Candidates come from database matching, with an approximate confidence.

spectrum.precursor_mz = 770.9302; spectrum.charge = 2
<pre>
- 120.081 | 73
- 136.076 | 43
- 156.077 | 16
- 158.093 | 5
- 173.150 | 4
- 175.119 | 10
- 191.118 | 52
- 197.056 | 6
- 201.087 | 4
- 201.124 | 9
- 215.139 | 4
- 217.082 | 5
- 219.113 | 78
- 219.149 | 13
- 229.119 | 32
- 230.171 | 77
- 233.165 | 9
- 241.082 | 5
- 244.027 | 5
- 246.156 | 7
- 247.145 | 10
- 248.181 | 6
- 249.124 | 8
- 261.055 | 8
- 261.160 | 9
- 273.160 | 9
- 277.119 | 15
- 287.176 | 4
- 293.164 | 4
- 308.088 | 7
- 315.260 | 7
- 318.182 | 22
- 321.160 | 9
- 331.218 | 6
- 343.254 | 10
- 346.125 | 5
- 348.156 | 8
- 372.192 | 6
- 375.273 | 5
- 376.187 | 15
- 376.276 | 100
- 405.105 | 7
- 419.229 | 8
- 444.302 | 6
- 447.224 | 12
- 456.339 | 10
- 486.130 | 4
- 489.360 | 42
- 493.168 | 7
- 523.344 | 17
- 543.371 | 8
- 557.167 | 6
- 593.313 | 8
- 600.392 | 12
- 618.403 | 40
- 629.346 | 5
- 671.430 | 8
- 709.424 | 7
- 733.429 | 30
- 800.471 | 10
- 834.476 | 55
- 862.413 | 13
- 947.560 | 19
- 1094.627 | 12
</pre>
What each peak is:
  376.28 y1+
  219.11 b2+
  230.17 tag ion
  120.08 immonium F
  834.48 y5+
  191.12 a2+
  489.36 y2+
  618.40 y3+
  229.12 int VE
  733.43 y4+
  318.18 b3+
  947.56 y6+
  277.12 int EF
  376.19 int FVE
  219.15 int FV-CO
  1094.63 y7+
  447.22 b4+
  600.39 y3-H2O+
  247.15 int FV
  233.17 int FL-CO
  261.16 int FL
  201.12 int VE-CO
  249.12 int EF-CO
  419.23 a4+
  217.08 int TD
  346.13 int TDE
  215.14 int LT
ID: AFVEFLTDEIK[TMT6plex] [99%]
Modifications: a TMT 6/10/11-plex tag on K11
Theoretical neutral mass: 1539.8388 Da
Precursor error: +4.6 ppm
Matched intensity: 71%
Protein: Complement component 1 Q subcomponent-binding protein, mitochondrial (C1qbp, O35658)
Species: Mus musculus
Residues the ladder does not order: A1-F2

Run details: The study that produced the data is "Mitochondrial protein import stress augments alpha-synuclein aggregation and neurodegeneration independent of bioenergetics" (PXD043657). The sample originates from Mus musculus. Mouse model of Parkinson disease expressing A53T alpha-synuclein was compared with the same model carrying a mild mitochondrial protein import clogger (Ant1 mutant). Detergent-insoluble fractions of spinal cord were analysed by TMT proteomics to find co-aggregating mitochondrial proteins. Sample conditions: material: spinal cord, Triton X-100 insoluble fraction; extract: 0.5% Triton X-100 insoluble fraction. Digestion enzyme: trypsin. Spectra were acquired on Orbitrap Fusion Lumos.